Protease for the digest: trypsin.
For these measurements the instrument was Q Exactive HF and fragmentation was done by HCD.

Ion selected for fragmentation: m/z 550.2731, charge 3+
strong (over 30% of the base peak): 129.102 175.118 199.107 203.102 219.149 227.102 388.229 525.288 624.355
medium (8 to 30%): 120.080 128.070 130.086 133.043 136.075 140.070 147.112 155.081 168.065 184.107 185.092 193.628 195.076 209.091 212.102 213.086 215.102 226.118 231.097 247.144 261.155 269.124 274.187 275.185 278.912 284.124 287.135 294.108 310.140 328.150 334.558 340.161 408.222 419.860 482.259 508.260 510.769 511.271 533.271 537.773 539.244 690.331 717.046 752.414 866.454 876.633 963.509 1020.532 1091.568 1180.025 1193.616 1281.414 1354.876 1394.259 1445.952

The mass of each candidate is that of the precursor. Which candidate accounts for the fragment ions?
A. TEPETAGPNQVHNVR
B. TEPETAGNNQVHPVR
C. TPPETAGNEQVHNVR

The answer is A. Compare the matched b and y ions: 14 for A, 9 for B and 7 for C.

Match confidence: 99%
Assigned peaks: y1 (175.118), a2 (203.102), b2-H2O (213.086), int. AGP (226.118), b2 (231.097), int. GPN (269.124), y2 (274.187), b3-H2O (310.140), b3 (328.150), int. PNQ (340.161), y3 (388.229), y8^2 (482.259), y4-NH3 (508.260), y9^2 (510.769), y9^2 13C (511.271), y4 (525.288), y10-NH3^2 (537.773), y5 (624.355), int. PNQVHN (690.331), y6 (752.414), y7 (866.454), y8 (963.509), y9 (1020.532), y10 (1091.568)